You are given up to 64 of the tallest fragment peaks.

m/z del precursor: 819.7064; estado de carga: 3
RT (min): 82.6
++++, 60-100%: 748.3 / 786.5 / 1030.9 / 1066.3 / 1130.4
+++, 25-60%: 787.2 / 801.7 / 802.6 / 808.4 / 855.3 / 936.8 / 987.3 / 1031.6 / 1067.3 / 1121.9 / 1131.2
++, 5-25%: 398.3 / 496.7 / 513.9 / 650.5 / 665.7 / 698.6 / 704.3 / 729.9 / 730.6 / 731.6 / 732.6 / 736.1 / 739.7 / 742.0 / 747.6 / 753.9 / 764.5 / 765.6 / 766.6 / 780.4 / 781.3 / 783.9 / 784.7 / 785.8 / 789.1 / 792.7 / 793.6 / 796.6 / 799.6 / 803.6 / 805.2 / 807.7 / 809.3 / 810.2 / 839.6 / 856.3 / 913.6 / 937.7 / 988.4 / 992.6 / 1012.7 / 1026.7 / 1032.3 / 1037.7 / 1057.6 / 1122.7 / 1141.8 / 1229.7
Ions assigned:
b4: 398.3
y8^2+: 513.9
y11^2+: 665.7
y12^2+: 729.9
y19^3+: 753.9
y14^2+: 855.3
y7: 913.6
y15^2+: 936.8
y16^2+: 987.3
y8: 1026.7
y17^2+: 1030.9
y18^2+: 1066.3
y19^2+: 1130.4
y9: 1141.8
b11: 1229.7
Hits: {"TPQASTYSYETSDLC[+57.0215]YTAE[+14.0157]KK": "uncertain", "TPQASTYSYETSDLC[+57.0215]YTAEK[+14.0157]K": "outside chance"}
The peaks do not settle the modification site.
Measured neutral mass: 2456.097 Da

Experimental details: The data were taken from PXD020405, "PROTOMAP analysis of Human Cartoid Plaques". The sample under study is from Homo sapiens. Sample conditions: material: carotid atherosclerotic plaque tissue; clinical group: carotid atherosclerosis; method: SDS-PAGE in-gel tryptic digest, label-free LC-MS/MS; fraction: gel band 2. Proteolysis was carried out with trypsin. The spectra were recorded with CID fragmentation. Fragment tolerance: 0.5 m/z.